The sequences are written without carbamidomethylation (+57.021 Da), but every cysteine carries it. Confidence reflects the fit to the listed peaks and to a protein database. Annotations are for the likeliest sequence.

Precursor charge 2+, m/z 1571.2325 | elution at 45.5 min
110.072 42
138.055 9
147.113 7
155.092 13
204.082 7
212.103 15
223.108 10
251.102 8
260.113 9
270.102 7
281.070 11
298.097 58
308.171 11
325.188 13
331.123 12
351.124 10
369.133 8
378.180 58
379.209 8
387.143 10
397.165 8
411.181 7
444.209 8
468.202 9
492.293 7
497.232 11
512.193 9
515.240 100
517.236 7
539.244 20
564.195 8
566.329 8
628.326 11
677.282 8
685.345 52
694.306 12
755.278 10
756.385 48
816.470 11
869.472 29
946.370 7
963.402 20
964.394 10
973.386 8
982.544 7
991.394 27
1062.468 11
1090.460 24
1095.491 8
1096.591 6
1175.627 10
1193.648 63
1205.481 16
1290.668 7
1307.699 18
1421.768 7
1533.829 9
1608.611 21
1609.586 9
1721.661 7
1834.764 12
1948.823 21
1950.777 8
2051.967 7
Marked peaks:
y1 +K	147.113
y3 +CA	378.180
y4 +H	515.240
y5 +I	628.326
y6 +G	685.345
y7 +A	756.385
y8 +L	869.472
y9 +L	982.544
y10 +N	1096.591
y11 +P	1193.648
y12 +N	1307.699
y14 +LL	1533.829
y18	2051.967
b2 +SY	251.102
b6	694.306
b8 +CH	991.394
b9 +V	1090.460
b10 +D	1205.481
b13 +CQD	1608.611
b14 +L	1721.661
b15 +L	1834.764
b16 +N	1948.823
y4-H2O	497.232
y12-NH3	1290.668
b5-NH3	564.195
b6-NH3	677.282
b8-H2O	973.386
a2	223.108
a8	963.402
a9	1062.468
int. NP	212.103
int. CH-CO	270.102
int. CH	298.097
int. GIH	308.171
int. LNP	325.188
int. SEN	331.123
int. HCA	369.133
int. AGIH	379.209
int. CHV	397.165
int. LCH	411.181
int. SENL	444.209
int. GIHC	468.202
int. CHVD	512.193
int. PNLLAG	566.329
imm H	110.072
Ranked matches:
#1 SYSENLCHVDCQDLLNPNLLAGIHCAK (99%)
Theoretical neutral mass: 3140.4478 Da
Backbone bonds with an ion: 18 of 26
From protein: Lysozyme-like protein 6 (LYZL6, O75951)
Measured neutral mass: 3140.450 Da

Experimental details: Sample species: Homo sapiens. Conditions of this sample: material: ejaculated spermatozoa. The proteins had been digested by trypsin. How were the ions fragmented? By HCD.